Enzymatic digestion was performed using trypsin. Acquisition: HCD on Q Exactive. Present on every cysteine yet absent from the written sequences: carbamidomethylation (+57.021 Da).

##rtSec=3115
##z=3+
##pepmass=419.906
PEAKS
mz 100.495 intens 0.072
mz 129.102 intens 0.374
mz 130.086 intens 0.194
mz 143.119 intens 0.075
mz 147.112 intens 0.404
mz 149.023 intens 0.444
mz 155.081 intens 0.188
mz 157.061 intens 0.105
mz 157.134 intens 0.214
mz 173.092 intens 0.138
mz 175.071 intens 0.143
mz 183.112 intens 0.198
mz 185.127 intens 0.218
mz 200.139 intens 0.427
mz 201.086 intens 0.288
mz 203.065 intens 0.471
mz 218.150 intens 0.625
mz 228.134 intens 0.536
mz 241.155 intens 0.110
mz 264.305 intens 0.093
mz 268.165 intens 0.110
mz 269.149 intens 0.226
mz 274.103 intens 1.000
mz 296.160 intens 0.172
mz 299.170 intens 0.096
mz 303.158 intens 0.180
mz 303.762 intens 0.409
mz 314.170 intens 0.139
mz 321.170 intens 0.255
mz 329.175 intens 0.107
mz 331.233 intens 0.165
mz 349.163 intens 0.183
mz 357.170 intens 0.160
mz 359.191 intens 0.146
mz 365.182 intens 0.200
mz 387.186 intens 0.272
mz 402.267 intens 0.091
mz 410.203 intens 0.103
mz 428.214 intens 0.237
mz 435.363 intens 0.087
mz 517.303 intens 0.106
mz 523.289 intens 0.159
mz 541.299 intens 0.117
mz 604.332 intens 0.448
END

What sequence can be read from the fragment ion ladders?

With m/z 419.906 and charge 3+, the precursor has a neutral mass of 1256.696 Da.

y ladder from the C-terminus, baseline water + proton = 19.018:
y1 147.112: +128.094 = K
y2 218.150: +71.038 = A
y3 331.233: +113.083 = L/I
y4 402.267: +71.034 = A
y5 517.303: +115.036 = D
y6 604.332: +87.029 = S
Spacing between the final y ion and MH+: 653.37 = a stretch of undetermined residues

b series | from N-terminus | start H+ (1.007):
b2 201.086: +200.079 = a gap that may be A + E (this step gives no order)
b3 314.170: +113.084 = L/I
b4 428.214: +114.044 = N
b5 541.299: +113.085 = L/I

Between the cleavages of b 541.299 and y 604.332, by the precursor mass: 113.08 = L/I

Partial sequence: [200.079 Da]LNLLSDALAK. L stands for leucine or isoleucine, which have the same mass.

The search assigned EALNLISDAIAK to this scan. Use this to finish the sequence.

200.079 = EA (calculated 200.080)
The peptide's calculated mass is 1256.698 Da.

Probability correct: 99%
Explained peaks: y1-H2O at 129.10 | y1-NH3 at 130.09 | y1 at 147.11 | a2 at 173.09 | y2-H2O at 200.14 | b2 at 201.09 | y2 at 218.15 | SDA internal at 274.10 | b3-H2O at 296.16 | ALN internal at 299.17 | b3 at 314.17 | y3 at 331.23 | ISDA internal at 387.19 | y4 at 402.27 | b4-H2O at 410.20 | b4 at 428.21 | y5 at 517.30 | b5-H2O at 523.29 | b5 at 541.30 | y6 at 604.33